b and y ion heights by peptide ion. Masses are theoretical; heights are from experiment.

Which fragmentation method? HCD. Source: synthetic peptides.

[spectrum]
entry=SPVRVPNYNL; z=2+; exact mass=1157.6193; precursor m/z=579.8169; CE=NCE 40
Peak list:
(132.102 9) (y1)
(185.092 15) (b2)
(246.145 10) (y2)
(270.169 5) (b5^2+)
(284.160 6) (b3)
(318.695 6) (b6^2+)
(375.716 7) (b7^2+)
(409.208 1) (y3)
(440.262 72) (b4)
(457.248 4) (b8^2+)
(539.330 39) (b5)
(620.304 1) (y5)
(636.383 3) (b6)
(750.426 100) (b7)
(875.473 4) (y7)
(913.489 15) (b8)
(974.542 4) (y8)
(1027.532 7) (b9)

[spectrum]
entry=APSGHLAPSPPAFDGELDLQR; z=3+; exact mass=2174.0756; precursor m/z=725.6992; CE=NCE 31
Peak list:
(169.097 10) (b2)
(175.119 13) (y1)
(256.129 2) (b3)
(266.148 14) (y4^2+)
(282.150 3) (b6^2+)
(303.178 6) (y2)
(313.151 1) (b4)
(317.669 2) (b7^2+)
(322.690 1) (y5^2+)
(366.195 4) (b8^2+)
(409.711 5) (b9^2+)
(416.262 34) (y3)
(450.210 10) (b5)
(458.238 24) (b10^2+)
(506.764 14) (b11^2+)
(531.289 25) (y4)
(542.283 8) (b12^2+)
(546.770 1) (y9^2+)
(563.294 41) (b6)
(582.288 1) (y10^2+)
(615.817 2) (b13^2+)
(630.815 13) (y11^2+)
(634.331 61) (b7)
(644.373 33) (y5)
(673.330 1) (b14^2+)
(679.341 100) (y12^2+)
(701.841 2) (b15^2+)
(722.857 1) (y13^2+)
(731.383 6) (b8)
(766.362 2) (b16^2+)
(771.383 1) (y14^2+)
(773.415 12) (y6)
(818.416 62) (b9)
(830.437 67) (y7)
(880.418 1) (b18^2+)
(915.468 3) (b10)
(945.464 49) (y8)
(1012.521 1) (b11)
(1083.558 14) (b12)
(1092.532 36) (y9)
(1163.569 22) (y10)
(1230.627 2) (b13)
(1260.622 47) (y11)
(1345.654 1) (b14)
(1357.675 1) (y12)

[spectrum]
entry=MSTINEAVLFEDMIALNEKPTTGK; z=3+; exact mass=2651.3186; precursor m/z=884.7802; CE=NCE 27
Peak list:
(147.113 21) (y1)
(204.134 20) (y2)
(219.080 21) (b2)
(320.127 24) (b3)
(433.212 11) (b4)
(503.282 59) (y5)
(631.377 18) (y6)
(709.371 14) (y13^2+)
(760.420 16) (y7)
(847.427 35) (y15^2+)
(874.463 34) (y8)
(903.969 76) (y16^2+)
(953.503 46) (y17^2+)
(987.547 27) (y9)
(989.022 84) (y18^2+)
(1053.543 23) (y19^2+)
(1058.584 41) (y10)
(1110.564 100) (y20^2+)
(1217.630 10) (y22^2+)
(1261.146 11) (y23^2+)
(1417.736 14) (y13)
(1546.778 13) (y14)
(1693.847 20) (y15)
(1806.931 11) (y16)

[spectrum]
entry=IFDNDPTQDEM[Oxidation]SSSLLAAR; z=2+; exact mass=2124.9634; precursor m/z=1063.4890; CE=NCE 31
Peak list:
(175.119 30) (y1)
(246.156 45) (y2)
(261.160 32) (b2)
(317.193 76) (y3)
(376.187 19) (b3)
(430.277 44) (y4)
(490.230 8) (b4)
(543.361 14) (y5)
(605.257 59) (b5)
(630.393 22) (y6)
(662.314 8) (y12^2+)
(712.838 3) (y13^2+)
(717.425 26) (y7)
(761.364 100) (y14^2+)
(803.357 7) (b7)
(804.457 38) (y8)
(818.878 8) (y15^2+)
(875.899 6) (y16^2+)
(931.416 10) (b8)
(951.493 26) (y9)
(1006.947 3) (y18^2+)
(1046.443 5) (b9)
(1080.535 34) (y10)
(1195.562 58) (y11)
(1323.621 20) (y12)
(1424.669 8) (y13)
(1521.721 54) (y14)
(1636.748 4) (y15)

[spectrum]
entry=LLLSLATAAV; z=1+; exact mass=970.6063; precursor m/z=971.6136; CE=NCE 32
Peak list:
(118.086 1) (y1)
(189.123 10) (y2)
(227.175 100) (b2)
(260.160 3) (y3)
(340.259 29) (b3)
(361.208 4) (y4)
(427.292 65) (b4)
(432.245 2) (y5)
(540.376 12) (b5)
(545.329 1) (y6)
(611.413 13) (b6)
(712.460 7) (b7)
(783.497 4) (b8)
(854.535 3) (b9)

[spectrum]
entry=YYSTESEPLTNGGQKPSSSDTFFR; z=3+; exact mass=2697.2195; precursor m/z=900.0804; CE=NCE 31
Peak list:
(175.119 7) (y1)
(327.134 24) (b2)
(414.166 6) (b3)
(469.256 4) (y3)
(570.303 12) (y4)
(586.291 5) (y10^2+)
(707.341 4) (y13^2+)
(764.363 7) (y14^2+)
(814.887 15) (y15^2+)
(859.394 4) (y7)
(871.429 7) (y16^2+)
(919.955 100) (y17^2+)
(984.477 7) (y18^2+)
(1027.993 37) (y19^2+)
(1043.479 53) (y9)
(1092.514 14) (y20^2+)
(1143.038 16) (y21^2+)
(1171.574 8) (y10)
(1186.554 37) (y22^2+)
(1356.654 4) (y12)
(1413.676 5) (y13)
(1527.719 5) (y14)
(1628.766 5) (y15)

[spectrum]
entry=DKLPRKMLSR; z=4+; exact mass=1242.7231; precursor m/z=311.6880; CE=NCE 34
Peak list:
(175.119 75) (y1)
(188.121 1) (y3^2+)
(244.129 5) (b2)
(262.151 100) (y2)
(296.513 3) (y7^3+)
(305.687 1) (b5^2+)
(328.200 3) (b8^3+)
(334.208 3) (y8^3+)
(369.735 1) (b6^2+)
(375.235 51) (y3)
(395.739 3) (y6^2+)
(435.255 4) (b7^2+)
(444.266 48) (y7^2+)
(500.808 9) (y8^2+)
(506.276 6) (y4)

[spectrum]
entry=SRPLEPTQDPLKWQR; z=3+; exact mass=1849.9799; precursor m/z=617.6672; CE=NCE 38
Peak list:
(175.119 22) (y1)
(244.140 16) (b2)
(292.164 4) (b5^2+)
(303.178 9) (y2)
(309.180 3) (y4^2+)
(340.690 4) (b6^2+)
(341.193 4) (b3)
(365.722 3) (y5^2+)
(391.214 4) (b7^2+)
(414.248 34) (y6^2+)
(454.277 17) (b4)
(471.761 2) (y7^2+)
(489.257 43) (y3)
(512.757 1) (b9^2+)
(535.791 1) (y8^2+)
(583.320 100) (b5)
(586.315 2) (y9^2+)
(617.352 73) (y4)
(634.841 5) (y10^2+)
(699.362 1) (y11^2+)
(730.436 30) (y5)
(781.420 14) (b7)
(827.489 90) (y6)
(882.481 2) (y14^2+)
(909.479 5) (b8)
(942.516 13) (y7)
(1024.506 44) (b9)
(1070.574 5) (y8)
(1171.622 4) (y9)
(1234.643 2) (b11)
(1268.675 3) (y10)

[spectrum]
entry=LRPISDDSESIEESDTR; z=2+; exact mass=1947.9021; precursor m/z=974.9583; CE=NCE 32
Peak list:
(175.119 6) (y1)
(270.192 19) (b2)
(276.167 100) (y2)
(478.226 9) (y4)
(607.268 10) (y5)
(682.388 19) (b6)
(736.311 4) (y6)
(797.415 20) (b7)
(840.366 7) (y15^2+)
(936.427 4) (y8)
(1013.490 4) (b9)
(1152.501 20) (y10)
(1213.606 4) (b11)
(1267.528 15) (y11)
(1342.649 7) (b12)
(1469.587 7) (y13)
(1471.691 4) (b13)
(1673.750 27) (b15)
(1679.724 18) (y15)